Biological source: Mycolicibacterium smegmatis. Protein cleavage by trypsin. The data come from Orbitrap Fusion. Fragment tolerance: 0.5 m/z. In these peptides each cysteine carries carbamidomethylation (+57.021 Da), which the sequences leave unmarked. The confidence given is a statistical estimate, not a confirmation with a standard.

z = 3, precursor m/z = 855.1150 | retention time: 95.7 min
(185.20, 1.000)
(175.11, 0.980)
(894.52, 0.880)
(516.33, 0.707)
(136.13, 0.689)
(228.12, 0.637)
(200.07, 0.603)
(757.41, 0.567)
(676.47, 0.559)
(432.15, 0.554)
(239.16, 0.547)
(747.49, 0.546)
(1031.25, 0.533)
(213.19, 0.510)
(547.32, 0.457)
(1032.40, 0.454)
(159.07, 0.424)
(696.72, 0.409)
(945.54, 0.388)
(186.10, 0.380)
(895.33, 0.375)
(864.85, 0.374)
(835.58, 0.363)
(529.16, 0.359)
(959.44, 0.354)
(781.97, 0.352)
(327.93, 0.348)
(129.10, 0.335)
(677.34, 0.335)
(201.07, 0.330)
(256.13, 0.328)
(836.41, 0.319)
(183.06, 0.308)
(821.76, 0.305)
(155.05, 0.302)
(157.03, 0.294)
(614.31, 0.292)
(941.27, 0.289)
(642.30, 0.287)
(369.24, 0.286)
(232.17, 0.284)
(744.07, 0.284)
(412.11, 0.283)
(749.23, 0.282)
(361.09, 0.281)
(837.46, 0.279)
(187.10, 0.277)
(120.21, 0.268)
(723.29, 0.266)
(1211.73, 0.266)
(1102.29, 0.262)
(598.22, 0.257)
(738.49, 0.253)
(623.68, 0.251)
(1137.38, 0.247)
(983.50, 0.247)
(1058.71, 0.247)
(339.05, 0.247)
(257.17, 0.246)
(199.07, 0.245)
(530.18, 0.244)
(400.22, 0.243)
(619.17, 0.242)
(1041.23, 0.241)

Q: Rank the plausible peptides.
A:
1. VRPGVDVLFLDTGYHFAETIGTR (99%)

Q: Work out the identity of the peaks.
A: 120.21 -> imm(F); 136.13 -> imm(Y); 175.11 -> y1; 228.12 -> a2; 239.16 -> b2-NH3; 256.13 -> b2; 516.33 -> y9^2; 547.32 -> y5; 614.31 -> y16^3; 676.47 -> y6; 723.29 -> b7; 747.49 -> y7; 835.58 -> b15^2; 864.85 -> y15^2; 894.52 -> y8; 895.33 -> y8+i; 983.50 -> b9; 1211.73 -> b11